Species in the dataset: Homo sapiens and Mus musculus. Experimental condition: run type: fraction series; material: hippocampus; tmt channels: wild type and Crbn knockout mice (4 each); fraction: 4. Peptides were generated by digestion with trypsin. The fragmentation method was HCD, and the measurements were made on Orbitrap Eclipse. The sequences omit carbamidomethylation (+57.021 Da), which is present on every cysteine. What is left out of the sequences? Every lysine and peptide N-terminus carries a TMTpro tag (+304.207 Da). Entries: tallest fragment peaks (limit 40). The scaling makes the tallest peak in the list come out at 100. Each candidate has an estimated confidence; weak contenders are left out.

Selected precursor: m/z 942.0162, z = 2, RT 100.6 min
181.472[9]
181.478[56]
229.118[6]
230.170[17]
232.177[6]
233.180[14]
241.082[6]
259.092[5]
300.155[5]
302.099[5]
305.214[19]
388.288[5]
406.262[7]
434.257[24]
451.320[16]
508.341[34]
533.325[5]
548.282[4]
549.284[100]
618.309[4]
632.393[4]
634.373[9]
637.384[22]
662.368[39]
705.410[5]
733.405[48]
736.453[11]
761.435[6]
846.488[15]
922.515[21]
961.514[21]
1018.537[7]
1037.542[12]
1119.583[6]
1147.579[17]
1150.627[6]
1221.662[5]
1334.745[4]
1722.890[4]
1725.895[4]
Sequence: EDIAIN[+0.9840]GEVEGK - confident
Modifications: deamidation on N6 | Chemical formula: C69[13C]14H137N15[15N]4O29 | Error: -0.1 ppm | Matched intensity: 76% | Bond coverage: 11 of 11 | From protein: Neurofilament medium polypeptide (Nefm, P08553) | Stretches of unproven order: none
Peak assignments: 451.320 -> y1 | 508.341 -> y2 | 637.384 -> y3 | 736.453 -> y4 | 922.515 -> y6 | 1037.542 -> y7 | 1150.627 -> y8 | 1221.662 -> y9 | 1334.745 -> y10 | 434.257 -> b1 | 549.284 -> b2 | 662.368 -> b3 | 733.405 -> b4 | 846.488 -> b5 | 961.514 -> b6 | 1018.537 -> b7 | 1147.579 -> b8 | 406.262 -> a1 | 634.373 -> a3 | 705.410 -> a4 | 1119.583 -> a8 | 229.118 -> DI internal | 300.155 -> DIA internal | 302.099 -> N[+0.9840]GE internal | 305.214 -> tag ion